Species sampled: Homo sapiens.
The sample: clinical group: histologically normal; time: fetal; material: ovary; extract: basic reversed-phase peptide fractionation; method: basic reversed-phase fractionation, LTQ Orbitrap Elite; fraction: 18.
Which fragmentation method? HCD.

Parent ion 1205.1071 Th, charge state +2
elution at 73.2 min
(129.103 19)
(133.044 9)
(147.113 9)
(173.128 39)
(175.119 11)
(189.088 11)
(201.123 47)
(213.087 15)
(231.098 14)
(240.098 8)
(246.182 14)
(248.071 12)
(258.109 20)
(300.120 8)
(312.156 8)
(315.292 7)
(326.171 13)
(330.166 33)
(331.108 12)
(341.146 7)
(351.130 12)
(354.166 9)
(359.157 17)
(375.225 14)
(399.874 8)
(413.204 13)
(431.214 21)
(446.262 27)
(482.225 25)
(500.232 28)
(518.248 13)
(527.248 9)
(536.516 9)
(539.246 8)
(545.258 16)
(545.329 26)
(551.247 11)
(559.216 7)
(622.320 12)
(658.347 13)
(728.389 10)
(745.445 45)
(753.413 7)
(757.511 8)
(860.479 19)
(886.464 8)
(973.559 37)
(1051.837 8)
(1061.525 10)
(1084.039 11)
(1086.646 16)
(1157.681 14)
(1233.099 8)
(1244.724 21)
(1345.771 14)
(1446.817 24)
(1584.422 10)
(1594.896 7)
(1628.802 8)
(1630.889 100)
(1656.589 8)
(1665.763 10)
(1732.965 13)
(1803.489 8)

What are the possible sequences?
SLETSC[+57.0215]TPSTTSAILDSLVAEVK
Confidence: very strong

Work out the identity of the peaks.
147.11 is y(1); 246.18 is y(2); 375.23 is y(3); 446.26 is y(4); 545.33 is y(5); 745.45 is y(7); 860.48 is y(8); 973.56 is y(9); 1086.65 is y(10); 1157.68 is y(11); 1244.72 is y(12); 1345.77 is y(13); 1446.82 is y(14); 1630.89 is y(16); 201.12 is b(2); 330.17 is b(3); 431.21 is b(4); 518.25 is b(5); 129.10 is y(1)-H2O; 312.16 is b(3)-H2O; 413.20 is b(4)-H2O; 500.23 is b(5)-H2O; 173.13 is a(2); 189.09 is internal TS; 213.09 is internal ET-H2O; 231.10 is internal ET; 248.07 is internal SC[+57.0215]; 545.26 is internal PSTTSA; 133.04 is imm C(cam)

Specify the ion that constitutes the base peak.
The signal at m/z 1630.889 corresponds to y(16), namely the last 16 residues (PSTTSAILDSLVAEVK), charge 1+.